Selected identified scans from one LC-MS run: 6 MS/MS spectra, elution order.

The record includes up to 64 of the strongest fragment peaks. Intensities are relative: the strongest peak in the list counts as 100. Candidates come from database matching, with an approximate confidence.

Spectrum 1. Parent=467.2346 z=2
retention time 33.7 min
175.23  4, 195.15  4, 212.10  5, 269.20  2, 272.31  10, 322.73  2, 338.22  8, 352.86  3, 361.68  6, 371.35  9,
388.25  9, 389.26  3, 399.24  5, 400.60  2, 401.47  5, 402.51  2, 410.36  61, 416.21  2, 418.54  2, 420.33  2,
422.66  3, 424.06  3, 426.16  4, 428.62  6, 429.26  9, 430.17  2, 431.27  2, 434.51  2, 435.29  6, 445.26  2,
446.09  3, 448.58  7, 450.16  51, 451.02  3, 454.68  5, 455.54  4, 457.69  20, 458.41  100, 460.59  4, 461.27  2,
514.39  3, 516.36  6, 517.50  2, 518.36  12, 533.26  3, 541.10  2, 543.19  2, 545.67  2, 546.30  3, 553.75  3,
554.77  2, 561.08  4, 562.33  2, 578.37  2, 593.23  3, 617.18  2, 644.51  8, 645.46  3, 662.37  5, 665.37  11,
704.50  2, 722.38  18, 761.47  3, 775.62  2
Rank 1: NPGFM(ox)VPR - 99%
Molecular formula: C41H64N12O11S
Order not shown by the fragments: none
What each peak is: 175.23 = y1 | 272.31 = y2 | 371.35 = y3 | 518.36 = y4 | 665.37 = y5 | 722.38 = y6 | 410.36 = y7++ | 212.10 = b2 | 269.20 = b3 | 416.21 = b4 | 662.37 = b6 | 195.15 = b2-NH3 | 399.24 = b4-NH3 | 546.30 = b5-NH3 | 388.25 = a4 | 458.41 = precursor-H2O++

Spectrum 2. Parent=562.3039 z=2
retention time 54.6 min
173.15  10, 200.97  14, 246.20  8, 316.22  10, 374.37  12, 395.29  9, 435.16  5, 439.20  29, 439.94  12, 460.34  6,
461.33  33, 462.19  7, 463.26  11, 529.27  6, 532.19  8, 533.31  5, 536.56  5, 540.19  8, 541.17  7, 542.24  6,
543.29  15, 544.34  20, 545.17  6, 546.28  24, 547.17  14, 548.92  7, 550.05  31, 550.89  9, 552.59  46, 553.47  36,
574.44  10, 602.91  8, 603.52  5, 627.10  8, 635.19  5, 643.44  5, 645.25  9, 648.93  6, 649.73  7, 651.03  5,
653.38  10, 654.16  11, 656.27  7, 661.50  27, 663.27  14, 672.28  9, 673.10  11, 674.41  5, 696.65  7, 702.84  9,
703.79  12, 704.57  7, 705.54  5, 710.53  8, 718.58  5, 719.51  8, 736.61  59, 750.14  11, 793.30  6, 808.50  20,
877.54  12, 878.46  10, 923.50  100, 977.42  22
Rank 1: SIDFSLSQVK - 99%
Molecular formula: C50H82N12O17
Order not shown by the fragments: S1-I2
What each peak is: 246.20 = y2 | 374.37 = y3 | 461.33 = y4 | 574.44 = y5 | 661.50 = y6 | 808.50 = y7 | 923.50 = y8 | 200.97 = b2 | 316.22 = b3 | 463.26 = b4 | 550.05 = b5 | 663.27 = b6 | 977.42 = b9 | 643.44 = y6-H2O | 532.19 = b5-H2O | 645.25 = b6-H2O | 173.15 = a2 | 435.16 = a4 | 462.19 = y4 13C | 550.89 = b5 13C

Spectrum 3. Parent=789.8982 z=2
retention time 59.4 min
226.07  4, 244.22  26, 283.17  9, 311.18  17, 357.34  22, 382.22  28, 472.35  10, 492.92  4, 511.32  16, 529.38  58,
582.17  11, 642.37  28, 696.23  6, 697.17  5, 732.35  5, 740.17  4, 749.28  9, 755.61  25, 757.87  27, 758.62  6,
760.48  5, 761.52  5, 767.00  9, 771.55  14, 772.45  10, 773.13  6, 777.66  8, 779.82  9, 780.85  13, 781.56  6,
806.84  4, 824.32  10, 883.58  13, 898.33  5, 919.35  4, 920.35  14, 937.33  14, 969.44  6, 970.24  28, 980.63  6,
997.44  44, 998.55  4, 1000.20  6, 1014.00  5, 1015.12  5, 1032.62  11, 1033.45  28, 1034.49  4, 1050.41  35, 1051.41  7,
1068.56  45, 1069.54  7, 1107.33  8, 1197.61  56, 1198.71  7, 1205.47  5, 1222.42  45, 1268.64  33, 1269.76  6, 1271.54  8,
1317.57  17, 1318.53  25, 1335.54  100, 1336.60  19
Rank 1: M(ox)YAEANQLLGDIPK - 99%
Molecular formula: C69H111N17O23S
Order not shown by the fragments: M1-Y2, P13-K14
What each peak is: 244.22 = y2 | 357.34 = y3 | 472.35 = y4 | 529.38 = y5 | 642.37 = y6 | 755.61 = y7 | 883.58 = y8 | 997.44 = y9 | 1068.56 = y10 | 1197.61 = y11 | 1268.64 = y12 | 311.18 = b2 | 382.22 = b3 | 582.17 = b5 | 696.23 = b6 | 824.32 = b7 | 937.33 = b8 | 1050.41 = b9 | 1107.33 = b10 | 1222.42 = b11 | 1335.54 = b12 | 226.07 = y2-H2O | 980.63 = y9-NH3 | 919.35 = b8-H2O | 920.35 = b8-NH3 | 1033.45 = b9-NH3 | 1205.47 = b11-NH3 | 1317.57 = b12-H2O | 1318.53 = b12-NH3 | 283.17 = a2 | 511.32 = b4 or y5-H2O | 780.85 = precursor-H2O++ | 998.55 = y9 13C | 1034.49 = b9-NH3 13C | 1051.41 = b9 13C | 1069.54 = y10 13C | 1198.71 = y11 13C | 1269.76 = y12 13C | 1336.60 = b12 13C

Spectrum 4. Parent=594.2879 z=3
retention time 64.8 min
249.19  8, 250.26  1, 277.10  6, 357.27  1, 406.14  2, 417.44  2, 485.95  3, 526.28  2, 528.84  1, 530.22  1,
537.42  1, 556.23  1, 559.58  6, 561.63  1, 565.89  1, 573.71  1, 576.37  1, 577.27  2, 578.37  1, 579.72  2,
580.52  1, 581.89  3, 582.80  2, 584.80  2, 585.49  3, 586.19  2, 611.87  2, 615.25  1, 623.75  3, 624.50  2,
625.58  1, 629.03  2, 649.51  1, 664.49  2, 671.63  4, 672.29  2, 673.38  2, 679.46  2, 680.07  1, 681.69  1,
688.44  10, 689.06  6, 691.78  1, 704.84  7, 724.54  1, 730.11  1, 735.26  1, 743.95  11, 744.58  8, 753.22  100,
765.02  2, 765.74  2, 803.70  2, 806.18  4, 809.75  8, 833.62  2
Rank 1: YLEEEFHPLGLYDR - 99%
Molecular formula: C83H117N19O25
Order not shown by the fragments: P8-R14
What each peak is: 833.62 = y7 | 485.95 = y8++ | 559.58 = y9++ | 688.44 = y11++ | 753.22 = y12++ | 809.75 = y13++ | 277.10 = b2 | 679.46 = y11-H2O++ | 743.95 = y12-H2O++ | 249.19 = a2

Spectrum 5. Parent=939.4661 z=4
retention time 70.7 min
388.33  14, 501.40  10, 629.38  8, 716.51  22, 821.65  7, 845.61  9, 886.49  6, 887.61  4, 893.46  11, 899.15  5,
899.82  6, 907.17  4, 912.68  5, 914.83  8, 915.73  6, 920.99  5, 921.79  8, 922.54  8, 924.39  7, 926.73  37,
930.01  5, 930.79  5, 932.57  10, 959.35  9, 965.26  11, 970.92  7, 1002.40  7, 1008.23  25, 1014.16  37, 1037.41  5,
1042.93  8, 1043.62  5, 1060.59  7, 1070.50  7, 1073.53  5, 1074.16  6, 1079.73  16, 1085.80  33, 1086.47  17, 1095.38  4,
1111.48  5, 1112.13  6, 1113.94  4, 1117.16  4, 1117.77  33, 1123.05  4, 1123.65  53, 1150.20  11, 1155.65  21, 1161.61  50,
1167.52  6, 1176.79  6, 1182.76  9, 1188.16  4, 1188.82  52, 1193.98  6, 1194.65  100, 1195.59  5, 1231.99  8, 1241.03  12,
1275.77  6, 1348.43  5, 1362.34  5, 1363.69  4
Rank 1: QQSEVISSLRSEKDSLESALYESQQSESQLNVR - 90%
Molecular formula: C155H256N46O62
Order not shown by the fragments: Q1-E17, S18-E22
What each peak is: 388.33 = y3 | 501.40 = y4 | 629.38 = y5 | 716.51 = y6 | 845.61 = y7 | 932.57 = y8 | 1060.59 = y9 | 1188.82 = y10 | 1275.77 = y11 | 959.35 = b17++ | 1241.03 = b22++ | 1348.43 = b24++ | 1014.16 = b27+++ | 1042.93 = b28+++ | 1123.65 = b30+++ | 1161.61 = b31+++ | 1194.65 = b32+++ | 1043.62 = y9-NH3 | 1085.80 = b29+++ or b20-H2O++

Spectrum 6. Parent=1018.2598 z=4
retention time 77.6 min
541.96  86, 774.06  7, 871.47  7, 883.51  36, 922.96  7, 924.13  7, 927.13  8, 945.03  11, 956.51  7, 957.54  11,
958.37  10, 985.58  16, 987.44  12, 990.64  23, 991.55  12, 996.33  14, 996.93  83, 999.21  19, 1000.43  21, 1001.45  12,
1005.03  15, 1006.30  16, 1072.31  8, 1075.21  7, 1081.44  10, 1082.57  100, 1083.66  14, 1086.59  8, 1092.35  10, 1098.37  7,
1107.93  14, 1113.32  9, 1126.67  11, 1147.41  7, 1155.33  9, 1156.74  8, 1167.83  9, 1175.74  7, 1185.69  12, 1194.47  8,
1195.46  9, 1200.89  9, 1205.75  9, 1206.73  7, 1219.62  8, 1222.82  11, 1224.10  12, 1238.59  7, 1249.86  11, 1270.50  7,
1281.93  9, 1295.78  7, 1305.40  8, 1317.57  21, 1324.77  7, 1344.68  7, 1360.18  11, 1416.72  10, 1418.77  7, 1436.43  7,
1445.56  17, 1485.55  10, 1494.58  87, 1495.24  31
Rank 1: EMVEDRAEELSFPVSVIEYFQGYLGVPPGGYPEPLR - 90%
Molecular formula: C187H277N43O57S
Order not shown by the fragments: E1-F12, P13-V14, S15-V16, I17-Y19, F20-Y23, P28-R36
What each peak is: 985.58 = y9 | 1082.57 = y10 | 541.96 = y10++ | 1238.59 = y12 | 924.13 = y17++ | 1126.67 = y20++ | 1219.62 = y22++ | 1317.57 = y24++ | 1360.18 = b23++ | 1416.72 = b24++ | 1445.56 = b25++ | 1494.58 = b26++ | 871.47 = y8-NH3 | 1418.77 = b12-H2O | 1083.66 = y10 13C

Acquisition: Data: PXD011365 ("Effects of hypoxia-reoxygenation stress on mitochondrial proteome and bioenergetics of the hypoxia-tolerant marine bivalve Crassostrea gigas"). Sample: Magallana gigas. Sample conditions: material: gill mitochondria. The proteins underwent trypsin digestion. The fragmentation method was CID. MS2 resolution: low (0.5 m/z tolerance).